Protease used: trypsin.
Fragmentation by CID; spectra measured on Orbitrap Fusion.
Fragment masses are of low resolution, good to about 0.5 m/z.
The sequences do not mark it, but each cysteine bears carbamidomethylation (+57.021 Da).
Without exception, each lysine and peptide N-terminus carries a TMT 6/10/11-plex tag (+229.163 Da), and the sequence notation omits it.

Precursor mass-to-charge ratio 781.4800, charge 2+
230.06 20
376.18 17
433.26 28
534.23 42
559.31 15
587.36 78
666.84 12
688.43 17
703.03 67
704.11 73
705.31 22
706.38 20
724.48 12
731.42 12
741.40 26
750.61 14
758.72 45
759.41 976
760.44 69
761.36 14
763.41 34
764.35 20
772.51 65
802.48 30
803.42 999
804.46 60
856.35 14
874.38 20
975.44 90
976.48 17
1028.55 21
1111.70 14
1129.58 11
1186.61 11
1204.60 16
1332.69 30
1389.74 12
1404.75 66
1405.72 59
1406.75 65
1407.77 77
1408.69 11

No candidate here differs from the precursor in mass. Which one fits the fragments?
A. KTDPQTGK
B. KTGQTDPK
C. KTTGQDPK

A = KTDPQTGK.

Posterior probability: 99%
Fragment annotation:
| m/z | ion |
|---|---|
| 376.18 | y1 |
| 433.26 | y2 |
| 534.23 | y3 |
| 759.41 | y5 |
| 874.38 | y6 |
| 975.44 | y7 |
| 587.36 | b1 |
| 688.43 | b2 |
| 803.42 | b3 |
| 1028.55 | b5 |
| 1129.58 | b6 |
| 1186.61 | b7 |
| 741.40 | y5-H2O |
| 772.51 | precursor-H2O++ |
| 760.44 | y5 isotope |
| 804.46 | b3 isotope |
| 976.48 | y7 isotope |